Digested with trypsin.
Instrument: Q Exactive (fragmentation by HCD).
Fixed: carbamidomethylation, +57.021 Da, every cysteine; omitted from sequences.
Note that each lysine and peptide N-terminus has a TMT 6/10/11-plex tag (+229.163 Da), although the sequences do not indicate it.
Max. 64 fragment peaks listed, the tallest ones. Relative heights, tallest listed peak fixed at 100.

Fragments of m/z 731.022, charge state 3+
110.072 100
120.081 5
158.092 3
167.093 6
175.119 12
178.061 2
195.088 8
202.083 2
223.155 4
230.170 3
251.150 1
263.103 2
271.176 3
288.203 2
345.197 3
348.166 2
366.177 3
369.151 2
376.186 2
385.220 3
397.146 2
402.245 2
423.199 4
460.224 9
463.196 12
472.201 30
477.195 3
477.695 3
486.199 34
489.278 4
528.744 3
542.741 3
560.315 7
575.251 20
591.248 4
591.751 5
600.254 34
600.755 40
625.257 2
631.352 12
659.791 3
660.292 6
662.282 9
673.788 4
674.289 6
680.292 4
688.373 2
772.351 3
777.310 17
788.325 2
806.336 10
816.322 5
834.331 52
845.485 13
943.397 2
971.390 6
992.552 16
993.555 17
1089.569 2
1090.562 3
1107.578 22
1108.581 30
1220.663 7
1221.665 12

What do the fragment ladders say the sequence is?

The neutral mass calculated from the precursor m/z 731.022 and charge 3+ is 2190.044 Da.

The y ions, taken from the C-terminus, build up from water plus a proton (19.018):
y1 175.119: +156.101 = R
y2 288.203: +113.084 = L/I
y3 402.245: +114.042 = N
y4 489.278: +87.033 = S
y5 560.315: +71.037 = A
y6 631.352: +71.037 = A
y8 845.485: +214.133 = perhaps L/I + T (order unknown)
y9 992.552: +147.067 = F
y10 1107.578: +115.026 = D
y11 1220.663: +113.085 = L/I
Step from the final y ion to the whole peptide (MH+): 970.39 = a gap of unknown composition

b series, read from the N-terminus, beginning at a proton (1.007):
b1 345.197: +344.190 = D with the terminal +229.16
b2 460.224: +115.027 = D
b3 575.251: +115.027 = D
b4 662.282: +87.031 = S
b5 777.310: +115.028 = possibly D
b6 834.331: +57.021 = G
b7 971.390: +137.059 = H

What the steps support is DDDS<115.028>GHLDF<214.133>AASNLR; they leave the rest open. L is written for L/I.

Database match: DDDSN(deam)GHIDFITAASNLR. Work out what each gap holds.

115.028 Da is N(deam), whose residues add up to 115.027.
214.133 Da is IT, whose residues add up to 214.132.
The peptide's calculated mass is 2190.039 Da.

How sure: 99%
Fragment ions: H immonium = 110.072 | b6 = 834.331 | b9^2 iso1 = 600.755 | b9^2 = 600.254 | b7^2 = 486.199 | y10 = 1107.578 | b3 = 575.251 | y9 iso1 = 993.555 | b5 = 777.310 | y9 = 992.552 | y8 = 845.485 | y1 = 175.119 | y6 = 631.352 | a6 = 806.336 | b2 = 460.224 | b4 = 662.282 | int. GH = 195.088 | y5 = 560.315 | y11 = 1220.663 | int. GH-28 = 167.093 | b7 = 971.390 | b10^2 iso1 = 674.289 | b9-18^2 iso1 = 591.751 | F immonium = 120.081 | b6-18 = 816.322 | b10^2 = 673.788 | y4 = 489.278 | int. N(deam)GHI = 423.199 | int. HI-28 = 223.155 | b9-18^2 = 591.248 | b8^2 = 542.741 | b1 = 345.197 | y3-17 = 385.220 | tag ion = 230.170 | b7-18^2 iso1 = 477.695 | y10-17 = 1090.562 | b7-18^2 = 477.195 | int. HID = 366.177 | y2-17 = 271.176 | y1-17 = 158.092 | int. IDF = 376.186 | a7 = 943.397 | y2 = 288.203 | int. DF = 263.103 | y10-18 = 1089.569 | y3 = 402.245 | int. SN(deam)GH = 397.146 | int. SN = 202.083 | int. HI = 251.150